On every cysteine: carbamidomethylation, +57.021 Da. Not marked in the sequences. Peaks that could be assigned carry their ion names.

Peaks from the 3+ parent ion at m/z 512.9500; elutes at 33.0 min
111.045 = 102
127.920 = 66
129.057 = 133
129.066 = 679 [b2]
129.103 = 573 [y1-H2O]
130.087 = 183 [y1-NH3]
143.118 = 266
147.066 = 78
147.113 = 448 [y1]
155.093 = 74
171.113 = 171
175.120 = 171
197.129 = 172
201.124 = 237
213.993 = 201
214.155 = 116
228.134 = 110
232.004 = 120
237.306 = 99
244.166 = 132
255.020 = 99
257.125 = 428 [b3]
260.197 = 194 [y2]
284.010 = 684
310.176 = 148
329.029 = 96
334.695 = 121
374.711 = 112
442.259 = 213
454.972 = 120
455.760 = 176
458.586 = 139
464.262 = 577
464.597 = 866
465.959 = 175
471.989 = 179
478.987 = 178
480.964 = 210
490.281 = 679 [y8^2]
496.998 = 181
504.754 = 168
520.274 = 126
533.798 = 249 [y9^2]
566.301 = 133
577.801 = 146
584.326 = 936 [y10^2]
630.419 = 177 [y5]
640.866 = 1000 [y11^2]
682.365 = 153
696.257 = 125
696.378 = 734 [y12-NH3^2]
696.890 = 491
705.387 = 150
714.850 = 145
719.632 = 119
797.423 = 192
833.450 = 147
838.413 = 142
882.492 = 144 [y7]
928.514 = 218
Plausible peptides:
1) GAQITSPHDKEILK: very strong
Modified residues: none
Calculated monoisotopic mass: 1535.8308 Da
Precursor mass error: -1.7 ppm
Protein's organism: Homo sapiens
Order not shown by the fragments: G1-A2, H8-D9, K10-I12

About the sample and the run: organism=Homo sapiens. Note that fragmentation was by HCD.